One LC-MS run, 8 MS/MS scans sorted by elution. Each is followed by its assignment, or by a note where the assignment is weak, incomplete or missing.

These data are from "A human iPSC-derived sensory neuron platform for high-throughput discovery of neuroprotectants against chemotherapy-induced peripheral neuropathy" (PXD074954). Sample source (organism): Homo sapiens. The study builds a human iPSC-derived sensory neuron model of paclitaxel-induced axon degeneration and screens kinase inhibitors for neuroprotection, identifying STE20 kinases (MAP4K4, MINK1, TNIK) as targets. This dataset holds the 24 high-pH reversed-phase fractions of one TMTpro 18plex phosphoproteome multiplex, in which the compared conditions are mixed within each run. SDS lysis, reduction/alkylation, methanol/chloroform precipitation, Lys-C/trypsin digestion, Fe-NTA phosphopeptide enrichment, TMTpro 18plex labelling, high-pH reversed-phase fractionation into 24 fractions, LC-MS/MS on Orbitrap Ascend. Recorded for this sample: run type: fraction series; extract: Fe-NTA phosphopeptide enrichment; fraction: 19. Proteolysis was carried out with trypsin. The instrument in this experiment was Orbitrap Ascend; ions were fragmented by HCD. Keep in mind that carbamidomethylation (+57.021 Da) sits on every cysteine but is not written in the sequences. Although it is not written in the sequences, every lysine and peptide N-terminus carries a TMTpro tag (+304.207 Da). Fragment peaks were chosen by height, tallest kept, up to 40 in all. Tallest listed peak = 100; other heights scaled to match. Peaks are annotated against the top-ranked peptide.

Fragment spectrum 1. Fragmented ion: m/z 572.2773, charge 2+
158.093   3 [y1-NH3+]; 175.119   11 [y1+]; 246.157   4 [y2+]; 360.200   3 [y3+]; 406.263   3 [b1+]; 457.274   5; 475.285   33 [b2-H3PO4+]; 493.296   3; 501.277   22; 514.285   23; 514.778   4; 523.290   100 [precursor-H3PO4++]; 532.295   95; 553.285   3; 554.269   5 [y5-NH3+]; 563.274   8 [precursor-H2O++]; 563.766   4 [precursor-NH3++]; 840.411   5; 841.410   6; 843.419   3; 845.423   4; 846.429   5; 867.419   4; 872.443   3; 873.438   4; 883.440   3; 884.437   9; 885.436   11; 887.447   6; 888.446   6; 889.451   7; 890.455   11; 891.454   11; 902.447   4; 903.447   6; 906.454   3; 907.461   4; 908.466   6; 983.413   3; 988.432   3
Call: TS(ph)PNNAR
Certainty: near certain, 98%
Cleavages seen: 4 of 6
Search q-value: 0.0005
Neutral mass: 1142.540 Da
Stretches of unproven order: S2-N4

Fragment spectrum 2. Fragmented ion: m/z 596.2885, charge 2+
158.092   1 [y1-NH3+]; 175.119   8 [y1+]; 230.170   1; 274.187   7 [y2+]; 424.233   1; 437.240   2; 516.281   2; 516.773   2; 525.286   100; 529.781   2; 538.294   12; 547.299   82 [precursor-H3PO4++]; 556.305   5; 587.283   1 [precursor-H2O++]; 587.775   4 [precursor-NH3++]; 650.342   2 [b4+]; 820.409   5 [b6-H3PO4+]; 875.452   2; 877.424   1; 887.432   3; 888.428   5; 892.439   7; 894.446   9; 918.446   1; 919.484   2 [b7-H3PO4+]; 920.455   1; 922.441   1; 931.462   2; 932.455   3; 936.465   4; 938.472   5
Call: SSGNTS(ph)VR
Certainty: likely, 75%
Could also be: SSGNT(ph)SVR (long shot, 15%); another sequence or form (long shot, 10%)
Positional isomers that this scan does not fully resolve.
Neutral mass: 1190.562 Da

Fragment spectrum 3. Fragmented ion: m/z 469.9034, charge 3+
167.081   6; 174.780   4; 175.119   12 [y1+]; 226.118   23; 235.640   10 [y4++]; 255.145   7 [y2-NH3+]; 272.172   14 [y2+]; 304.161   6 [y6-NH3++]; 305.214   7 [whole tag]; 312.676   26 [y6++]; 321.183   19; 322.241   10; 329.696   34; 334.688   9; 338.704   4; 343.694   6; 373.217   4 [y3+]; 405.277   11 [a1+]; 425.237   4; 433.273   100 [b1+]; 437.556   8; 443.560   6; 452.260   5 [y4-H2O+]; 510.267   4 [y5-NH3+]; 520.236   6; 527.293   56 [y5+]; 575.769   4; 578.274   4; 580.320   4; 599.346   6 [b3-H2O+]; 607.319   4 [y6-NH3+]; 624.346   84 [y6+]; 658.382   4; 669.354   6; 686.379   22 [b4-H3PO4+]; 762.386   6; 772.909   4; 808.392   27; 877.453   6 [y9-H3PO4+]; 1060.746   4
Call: QPSS(ph)PGPTPR
Certainty: toss-up, 55%
Could also be: QPS(ph)SPGPTPR (toss-up, 45%)
Positional isomers that this scan does not fully resolve.
Neutral mass: 1406.688 Da

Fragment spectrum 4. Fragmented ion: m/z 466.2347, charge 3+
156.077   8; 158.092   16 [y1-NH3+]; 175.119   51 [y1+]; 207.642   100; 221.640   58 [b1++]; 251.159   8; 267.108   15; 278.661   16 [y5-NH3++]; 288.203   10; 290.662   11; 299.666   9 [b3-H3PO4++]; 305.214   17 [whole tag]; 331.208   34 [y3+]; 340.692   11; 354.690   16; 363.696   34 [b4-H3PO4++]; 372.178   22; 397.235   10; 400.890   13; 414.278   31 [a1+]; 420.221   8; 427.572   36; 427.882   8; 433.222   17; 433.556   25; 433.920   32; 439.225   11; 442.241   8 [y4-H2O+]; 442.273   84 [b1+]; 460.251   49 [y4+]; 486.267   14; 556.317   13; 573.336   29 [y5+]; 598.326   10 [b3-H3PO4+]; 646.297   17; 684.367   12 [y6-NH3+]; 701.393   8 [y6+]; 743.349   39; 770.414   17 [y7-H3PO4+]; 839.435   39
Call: HSS(ph)QIEGVR
Certainty: very likely, 95%
Cleavages seen: 6 of 8
Neutral mass: 1395.682 Da
Stretches of unproven order: S2-S3, G7-V8

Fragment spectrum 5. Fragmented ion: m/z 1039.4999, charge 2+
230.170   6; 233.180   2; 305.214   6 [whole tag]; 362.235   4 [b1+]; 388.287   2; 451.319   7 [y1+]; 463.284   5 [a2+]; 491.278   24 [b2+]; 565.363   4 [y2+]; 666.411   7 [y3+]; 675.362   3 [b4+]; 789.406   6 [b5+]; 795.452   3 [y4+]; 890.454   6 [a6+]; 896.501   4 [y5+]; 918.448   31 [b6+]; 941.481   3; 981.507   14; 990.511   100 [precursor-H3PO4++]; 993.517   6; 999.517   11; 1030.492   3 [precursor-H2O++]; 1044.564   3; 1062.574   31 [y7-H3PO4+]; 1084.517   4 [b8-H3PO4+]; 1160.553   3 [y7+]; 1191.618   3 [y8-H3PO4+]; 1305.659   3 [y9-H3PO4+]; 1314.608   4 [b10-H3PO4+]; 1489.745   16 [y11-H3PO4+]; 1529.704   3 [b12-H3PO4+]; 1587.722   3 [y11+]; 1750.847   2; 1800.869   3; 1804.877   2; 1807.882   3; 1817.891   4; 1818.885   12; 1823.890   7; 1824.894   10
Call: GEPSNEPS(ph)TETNK
Certainty: near certain, 98%
Cleavages seen: 10 of 12
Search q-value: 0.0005
Neutral mass: 2076.985 Da
Stretches of unproven order: P3-S4, P7-S8

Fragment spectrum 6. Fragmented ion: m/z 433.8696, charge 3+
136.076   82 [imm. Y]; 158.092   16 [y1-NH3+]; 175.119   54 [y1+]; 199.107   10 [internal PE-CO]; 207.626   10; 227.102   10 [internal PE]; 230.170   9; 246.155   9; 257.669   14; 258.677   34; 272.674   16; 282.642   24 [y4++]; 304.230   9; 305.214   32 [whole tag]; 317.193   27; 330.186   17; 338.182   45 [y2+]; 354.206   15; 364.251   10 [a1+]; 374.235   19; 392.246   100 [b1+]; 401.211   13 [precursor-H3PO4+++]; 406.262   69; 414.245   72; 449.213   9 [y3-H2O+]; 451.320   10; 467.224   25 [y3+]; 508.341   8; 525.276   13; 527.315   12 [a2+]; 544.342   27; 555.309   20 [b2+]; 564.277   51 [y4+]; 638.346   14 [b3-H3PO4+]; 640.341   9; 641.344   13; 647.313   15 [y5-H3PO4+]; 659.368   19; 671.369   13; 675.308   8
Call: SYT(ph)PEYR
Certainty: near certain, 99%
Cleavages seen: 6 of 6
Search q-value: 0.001
Neutral mass: 1298.587 Da
Stretches of unproven order: none

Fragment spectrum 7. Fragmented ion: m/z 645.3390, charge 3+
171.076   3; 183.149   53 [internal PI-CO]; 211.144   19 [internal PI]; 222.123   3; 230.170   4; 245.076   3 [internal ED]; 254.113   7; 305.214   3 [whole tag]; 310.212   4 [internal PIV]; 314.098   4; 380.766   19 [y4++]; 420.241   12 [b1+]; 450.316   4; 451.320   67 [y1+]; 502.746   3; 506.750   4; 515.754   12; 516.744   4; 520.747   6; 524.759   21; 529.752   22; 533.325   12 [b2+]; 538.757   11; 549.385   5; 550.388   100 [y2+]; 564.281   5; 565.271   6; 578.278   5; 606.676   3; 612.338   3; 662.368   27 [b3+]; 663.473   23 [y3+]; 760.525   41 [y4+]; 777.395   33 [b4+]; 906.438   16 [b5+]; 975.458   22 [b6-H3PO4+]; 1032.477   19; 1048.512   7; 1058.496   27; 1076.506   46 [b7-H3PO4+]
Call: DLEDES(ph)TPIVK
Certainty: very likely, 85%
Could also be: DLEDEST(ph)PIVK (long shot, 15%)
Positional isomers that this scan does not fully resolve.
Cleavages seen: 9 of 10
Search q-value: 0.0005
Neutral mass: 1932.995 Da
Stretches of unproven order: S6-T7

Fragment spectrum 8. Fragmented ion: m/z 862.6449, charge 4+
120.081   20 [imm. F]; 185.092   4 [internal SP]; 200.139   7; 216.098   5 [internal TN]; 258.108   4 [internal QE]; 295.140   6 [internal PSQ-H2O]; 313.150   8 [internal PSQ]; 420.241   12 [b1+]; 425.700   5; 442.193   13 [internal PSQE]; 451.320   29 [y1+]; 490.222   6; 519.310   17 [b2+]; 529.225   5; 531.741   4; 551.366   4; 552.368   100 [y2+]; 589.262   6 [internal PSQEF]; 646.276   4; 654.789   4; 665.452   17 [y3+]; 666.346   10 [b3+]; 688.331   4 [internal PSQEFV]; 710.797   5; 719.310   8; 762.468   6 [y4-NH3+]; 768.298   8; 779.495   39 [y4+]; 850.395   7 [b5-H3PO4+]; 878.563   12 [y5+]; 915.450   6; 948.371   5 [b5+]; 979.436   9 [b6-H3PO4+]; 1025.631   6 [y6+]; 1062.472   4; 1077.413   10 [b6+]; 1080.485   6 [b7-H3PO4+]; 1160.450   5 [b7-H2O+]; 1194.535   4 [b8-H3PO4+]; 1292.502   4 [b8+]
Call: DVM(ox)S(ph)DETNNEETESPSQEFVNITK
Certainty: near certain, 99%
Cleavages seen: 12 of 23
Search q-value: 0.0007
Neutral mass: 3446.550 Da
Stretches of unproven order: S4-D5, T7-N8, N9-E18